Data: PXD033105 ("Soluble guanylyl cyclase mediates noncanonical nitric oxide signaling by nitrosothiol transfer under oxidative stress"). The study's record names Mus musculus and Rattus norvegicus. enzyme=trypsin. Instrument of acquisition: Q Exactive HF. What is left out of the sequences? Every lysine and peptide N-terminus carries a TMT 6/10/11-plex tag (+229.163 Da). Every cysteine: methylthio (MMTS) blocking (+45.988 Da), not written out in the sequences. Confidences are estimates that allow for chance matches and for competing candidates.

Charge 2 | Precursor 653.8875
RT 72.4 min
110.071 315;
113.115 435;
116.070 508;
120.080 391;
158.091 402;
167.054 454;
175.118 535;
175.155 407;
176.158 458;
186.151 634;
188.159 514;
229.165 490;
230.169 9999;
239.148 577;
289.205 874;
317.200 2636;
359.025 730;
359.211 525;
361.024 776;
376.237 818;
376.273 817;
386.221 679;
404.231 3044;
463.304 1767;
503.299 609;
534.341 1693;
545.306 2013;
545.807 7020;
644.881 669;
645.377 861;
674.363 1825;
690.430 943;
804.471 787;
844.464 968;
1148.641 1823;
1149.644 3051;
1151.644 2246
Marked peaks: y1 +K at 376.273, y2 +S at 463.304, y3 +A at 534.341, y5 +GV at 690.430, y6 +N at 804.471, b1 +S at 317.200, b2 +S at 404.231, b3 +V at 503.299, b5 +NG at 674.363, b7 +VA at 844.464, b2-H2O at 386.221, a1 at 289.205, a2 at 376.237, precursor-H2O^2+ at 644.881, precursor-NH3^2+ at 645.377, tag ion at 230.169
Possible sequences:
  SSVNGVASK (99%)
Formula: C50[13C]8H101N13[15N]2O18
Calculated monoisotopic mass: 1305.7658 Da
Matched intensity: 54%
Bond coverage: 8 of 8
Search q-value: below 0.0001
Observed mass: 1305.760 Da
Order not shown by the fragments: none